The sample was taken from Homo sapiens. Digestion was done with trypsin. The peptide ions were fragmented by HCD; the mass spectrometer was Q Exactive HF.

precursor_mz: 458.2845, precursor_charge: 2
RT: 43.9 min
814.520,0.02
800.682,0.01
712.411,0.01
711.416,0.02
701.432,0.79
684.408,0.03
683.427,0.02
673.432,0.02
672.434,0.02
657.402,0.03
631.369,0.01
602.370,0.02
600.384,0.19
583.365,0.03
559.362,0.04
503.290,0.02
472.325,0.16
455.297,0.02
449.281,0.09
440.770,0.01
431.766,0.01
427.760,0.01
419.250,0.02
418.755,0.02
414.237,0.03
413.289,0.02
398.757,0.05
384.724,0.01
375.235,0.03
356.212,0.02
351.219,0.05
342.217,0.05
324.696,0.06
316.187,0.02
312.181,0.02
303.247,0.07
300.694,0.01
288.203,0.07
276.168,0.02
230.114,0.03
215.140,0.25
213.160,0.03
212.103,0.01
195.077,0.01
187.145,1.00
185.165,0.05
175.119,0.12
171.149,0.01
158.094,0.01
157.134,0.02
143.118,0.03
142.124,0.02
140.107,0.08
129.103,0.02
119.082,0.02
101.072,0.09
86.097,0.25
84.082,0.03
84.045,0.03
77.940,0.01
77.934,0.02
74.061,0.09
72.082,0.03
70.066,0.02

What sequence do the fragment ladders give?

Converting the precursor at m/z 458.2845 (2+) to neutral mass gives 914.554 Da.

y ladder, read from the C-terminal end, beginning with water plus a proton (19.018):
y1 175.119: +156.101 = R
y2 288.203: +113.084 = L/I
y ion 472.325: +184.122 = a gap that fits A + L/I (order open)
y ion 600.384: +128.059 = Q
y ion 701.432: +101.048 = T
y ion 814.520: +113.088 = L/I
Difference between MH+ and the last y ion: 101.04 = T

Start at 1.007 (a proton) and follow the b series from the N-terminus:
b2 215.140: +214.133 = a gap that fits L/I + T (order open)
b3 316.187: +101.047 = T

From these steps alone: TLTQ<gap 184.122>LR. Leu and Ile weigh the same, so both are written L.

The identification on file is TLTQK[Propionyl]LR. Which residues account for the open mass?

The gap of 184.122 is K[Propionyl], calculated 184.121.
Whole peptide: calculated 914.555 Da, measured 914.554.

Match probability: 90%
Interpreted peaks: 175.119 [y1] | 288.203 [y2] | 472.325 [y3] | 600.384 [y4] | 300.694 [y4^2] | 701.432 [y5] | 351.219 [y5^2] | 814.520 [y6] | 215.140 [b2] | 316.187 [b3] | 158.094 [y1-17] | 455.297 [y3-17] | 683.427 [y5-18] | 684.408 [y5-17] | 342.217 [y5-18^2] | 398.757 [y6-18^2] | 74.061 [a1] | 187.145 [a2] | 449.281 [precursor-18^2] | 212.103 [TQ-18 internal] | 230.114 [TQ internal] | 414.237 [TQK[Propionyl] internal] | 84.045 [imm(Q-17)] | 86.097 [imm(L/I)] | 101.072 [imm(Q)]